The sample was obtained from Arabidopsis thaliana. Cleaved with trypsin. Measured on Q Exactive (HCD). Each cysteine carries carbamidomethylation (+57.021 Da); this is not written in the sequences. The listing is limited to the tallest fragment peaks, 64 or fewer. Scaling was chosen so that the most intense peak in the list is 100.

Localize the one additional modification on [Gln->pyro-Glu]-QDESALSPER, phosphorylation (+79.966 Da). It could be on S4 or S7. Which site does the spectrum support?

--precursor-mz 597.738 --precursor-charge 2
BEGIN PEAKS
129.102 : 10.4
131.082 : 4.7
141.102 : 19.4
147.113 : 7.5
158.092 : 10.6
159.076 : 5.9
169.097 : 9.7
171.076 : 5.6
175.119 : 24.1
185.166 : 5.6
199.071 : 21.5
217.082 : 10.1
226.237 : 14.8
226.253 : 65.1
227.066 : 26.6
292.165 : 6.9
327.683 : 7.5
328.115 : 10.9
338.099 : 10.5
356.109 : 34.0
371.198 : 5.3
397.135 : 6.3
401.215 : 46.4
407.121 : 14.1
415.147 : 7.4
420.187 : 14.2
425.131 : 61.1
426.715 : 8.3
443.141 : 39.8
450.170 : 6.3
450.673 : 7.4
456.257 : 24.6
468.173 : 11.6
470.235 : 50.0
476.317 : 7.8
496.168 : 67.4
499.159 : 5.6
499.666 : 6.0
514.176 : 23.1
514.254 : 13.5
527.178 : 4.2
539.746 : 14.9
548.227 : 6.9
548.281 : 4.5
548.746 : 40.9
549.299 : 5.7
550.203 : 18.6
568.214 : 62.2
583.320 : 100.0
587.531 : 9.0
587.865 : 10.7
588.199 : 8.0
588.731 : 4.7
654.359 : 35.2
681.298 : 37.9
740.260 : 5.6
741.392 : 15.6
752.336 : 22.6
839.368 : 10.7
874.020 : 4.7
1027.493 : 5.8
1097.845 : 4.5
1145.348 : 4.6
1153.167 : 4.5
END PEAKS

S7 fits b4 at 443.141, y4 at 568.214 and y5 at 681.298; the alternative, S4, fails to. site: S7 | peptide: [Gln->pyro-Glu]-QDESALS[Phospho]PER.

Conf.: 99%
Peak assignments:
internal SA-CO 131.082
y1-NH3 158.092
internal SA 159.076
y1 175.119
a2 199.071
internal ES 217.082
b2 227.066
y5-H3PO4++ 292.165
y6-H3PO4++ 327.683
a3 328.115
b3-H2O 338.099
b3 356.109
y7-H3PO4++ 371.198
y3 401.215
a4 415.147
y7++ 420.187
b4-H2O 425.131
b4 443.141
y4-H3PO4 470.235
b5-H2O 496.168
b5 514.176
prec-H3PO4++ 548.746
y4-H2O 550.203
y4 568.214
y5-H3PO4 583.320
prec-H2O++ 588.731
y6-H3PO4 654.359
y5 681.298
y7-H3PO4 741.392
y6 752.336
y7 839.368